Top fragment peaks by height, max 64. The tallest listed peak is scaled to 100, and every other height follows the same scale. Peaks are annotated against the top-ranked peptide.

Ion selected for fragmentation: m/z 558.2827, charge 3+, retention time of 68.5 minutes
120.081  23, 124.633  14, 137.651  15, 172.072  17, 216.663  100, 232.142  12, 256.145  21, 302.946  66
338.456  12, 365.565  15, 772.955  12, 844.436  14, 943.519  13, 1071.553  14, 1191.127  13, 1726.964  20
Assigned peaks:
* 232.14 = y2 +GR
* 844.44 = y7
* 943.52 = y8 +V
* 1071.55 = y9 +Q
* 172.07 = b2 +GN
* 120.08 = immonium F
Match: GNFPWQVFTNIHGR 90%
Chemical formula: C78H109N23O19
Monoisotopic mass: 1671.8270 Da
Intensity explained: 24%
Backbone bonds with an ion: 5 of 13
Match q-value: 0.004
Protein match: Complement C1r subcomponent (C1R, P00736)
Residues: 473-486
Neutral mass: 1671.826 Da

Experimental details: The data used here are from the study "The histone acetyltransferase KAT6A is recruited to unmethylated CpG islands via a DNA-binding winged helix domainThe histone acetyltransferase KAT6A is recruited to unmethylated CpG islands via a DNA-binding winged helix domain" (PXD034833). Origin (species): Homo sapiens. Sample details: strain: HEK293; material: cells; extract: FLAG immunoprecipitation. The proteins had been digested by trypsin. MS/MS on Q Exactive HF, fragmentation by HCD.